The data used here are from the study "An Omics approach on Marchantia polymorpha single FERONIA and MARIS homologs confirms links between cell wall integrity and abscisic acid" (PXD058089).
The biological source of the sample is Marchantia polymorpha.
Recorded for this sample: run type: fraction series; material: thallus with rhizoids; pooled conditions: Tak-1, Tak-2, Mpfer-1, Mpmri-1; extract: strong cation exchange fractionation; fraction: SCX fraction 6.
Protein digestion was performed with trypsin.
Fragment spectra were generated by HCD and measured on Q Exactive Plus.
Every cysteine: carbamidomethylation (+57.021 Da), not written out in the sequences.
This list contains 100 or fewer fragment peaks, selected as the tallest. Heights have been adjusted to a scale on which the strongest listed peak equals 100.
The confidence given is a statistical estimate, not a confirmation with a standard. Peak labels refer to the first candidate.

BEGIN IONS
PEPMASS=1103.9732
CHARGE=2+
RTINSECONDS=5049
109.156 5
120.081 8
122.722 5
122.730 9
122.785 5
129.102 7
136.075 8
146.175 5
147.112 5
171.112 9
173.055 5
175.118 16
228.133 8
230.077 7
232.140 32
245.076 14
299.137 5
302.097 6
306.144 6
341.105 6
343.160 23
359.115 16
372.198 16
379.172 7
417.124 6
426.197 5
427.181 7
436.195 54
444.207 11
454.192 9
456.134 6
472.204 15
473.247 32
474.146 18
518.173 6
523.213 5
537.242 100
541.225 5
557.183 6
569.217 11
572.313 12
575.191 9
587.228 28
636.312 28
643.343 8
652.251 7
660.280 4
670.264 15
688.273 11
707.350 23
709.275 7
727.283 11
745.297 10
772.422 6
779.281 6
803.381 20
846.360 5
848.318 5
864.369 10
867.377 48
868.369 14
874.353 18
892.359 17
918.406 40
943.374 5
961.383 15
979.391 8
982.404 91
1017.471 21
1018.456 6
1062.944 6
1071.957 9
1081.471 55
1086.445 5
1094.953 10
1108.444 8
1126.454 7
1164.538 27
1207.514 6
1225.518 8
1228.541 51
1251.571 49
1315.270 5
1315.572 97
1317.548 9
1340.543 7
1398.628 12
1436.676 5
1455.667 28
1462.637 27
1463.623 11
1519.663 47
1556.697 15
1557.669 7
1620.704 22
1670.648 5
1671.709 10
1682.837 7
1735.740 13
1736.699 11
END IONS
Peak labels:
| m/z | ion |
|---|---|
| 175.118 | y1 |
| 232.140 | y2 |
| 379.172 | y3 |
| 436.195 | y4 |
| 537.242 | y5 |
| 636.312 | y6 |
| 707.350 | y7 |
| 867.377 | y8 |
| 982.404 | y9 |
| 1081.471 | y10 |
| 1228.541 | y11 |
| 1315.572 | y12 |
| 1462.637 | y13 |
| 1519.663 | y14 |
| 1620.704 | y15 |
| 1735.740 | y16 |
| 868.369 | y16(2+) |
| 171.112 | b2 |
| 228.133 | b3 |
| 343.160 | b4 |
| 472.204 | b5 |
| 587.228 | b6 |
| 688.273 | b7 |
| 745.297 | b8 |
| 892.359 | b9 |
| 979.391 | b10 |
| 1126.454 | b11 |
| 372.198 | y4-CH4SO |
| 473.247 | y5-CH4SO |
| 572.313 | y6-CH4SO |
| 803.381 | y8-CH4SO |
| 918.406 | y9-CH4SO |
| 1017.471 | y10-CH4SO |
| 1164.538 | y11-CH4SO |
| 1251.571 | y12-CH4SO |
| 1455.667 | y14-CH4SO |
| 454.192 | b5-H2O |
| 569.217 | b6-H2O |
| 670.264 | b7-H2O |
| 727.283 | b8-H2O |
| 874.353 | b9-H2O |
| 961.383 | b10-H2O |
| 1108.444 | b11-H2O |
| 1207.514 | b12-H2O |
| 444.207 | a5 |
| 660.280 | a7 |
| 864.369 | a9 |
| 1094.953 | p-H2O(2+) |
| 173.055 | internal GD |
| 230.077 | internal GGD |
| 245.076 | internal DE |
| 302.097 | internal GDE |
| 306.144 | internal TGF |
| 359.115 | internal GGDE |
| 417.124 | internal GDED |
| 120.081 | F immonium |
Best candidate: LGGDEDTGFSFVDCAVTGM(ox)GR (prob. 99%)
PTMs: oxidation on M19
Error: +0.5 ppm
Matched intensity: 81%
Protein's organism: Marchantia polymorpha
Neutral mass: 2205.932 Da
Order not fixed by the main ion series: L1-G2